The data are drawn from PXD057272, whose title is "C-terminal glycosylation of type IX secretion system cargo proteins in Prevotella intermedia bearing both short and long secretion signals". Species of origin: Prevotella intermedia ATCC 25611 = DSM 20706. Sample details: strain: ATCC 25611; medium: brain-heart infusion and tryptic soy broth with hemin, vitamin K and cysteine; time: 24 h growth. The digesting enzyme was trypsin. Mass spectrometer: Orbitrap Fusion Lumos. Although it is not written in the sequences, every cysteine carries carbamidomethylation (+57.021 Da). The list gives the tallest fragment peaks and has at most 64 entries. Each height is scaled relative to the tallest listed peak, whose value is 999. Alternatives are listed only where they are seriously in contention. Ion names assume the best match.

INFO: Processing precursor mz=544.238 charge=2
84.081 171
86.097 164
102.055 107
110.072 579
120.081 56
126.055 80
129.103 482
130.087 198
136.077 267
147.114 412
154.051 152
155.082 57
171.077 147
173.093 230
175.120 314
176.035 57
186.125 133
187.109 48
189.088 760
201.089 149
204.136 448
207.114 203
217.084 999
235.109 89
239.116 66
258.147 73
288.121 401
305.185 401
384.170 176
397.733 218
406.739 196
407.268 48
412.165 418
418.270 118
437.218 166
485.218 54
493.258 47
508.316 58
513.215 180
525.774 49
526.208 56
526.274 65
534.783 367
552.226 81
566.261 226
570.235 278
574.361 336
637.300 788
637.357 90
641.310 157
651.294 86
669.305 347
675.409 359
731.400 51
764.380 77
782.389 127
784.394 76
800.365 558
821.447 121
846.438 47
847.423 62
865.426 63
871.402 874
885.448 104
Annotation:
175.12  y1
437.22  y3
566.26  y4
637.30  y5
800.37  y6
871.40  y7
217.08  b2
288.12  b3
189.09  a2
102.06  Imm-E
120.08  Imm-F
136.08  Imm-Y
Call: SEAYAEFDR
P(correct): 99%
Mods: none
Theoretical neutral mass: 1086.4618 Da
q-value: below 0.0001
Neutral mass: 1086.461 Da
Probable second peptide in the scan: AETM[Oxidation]ETFLK, charge 2, m/z 543.26; its peaks: y1 147.11, b2 201.09, y3 407.27, y4 508.32, y5 637.36, y6 784.39, y7 885.45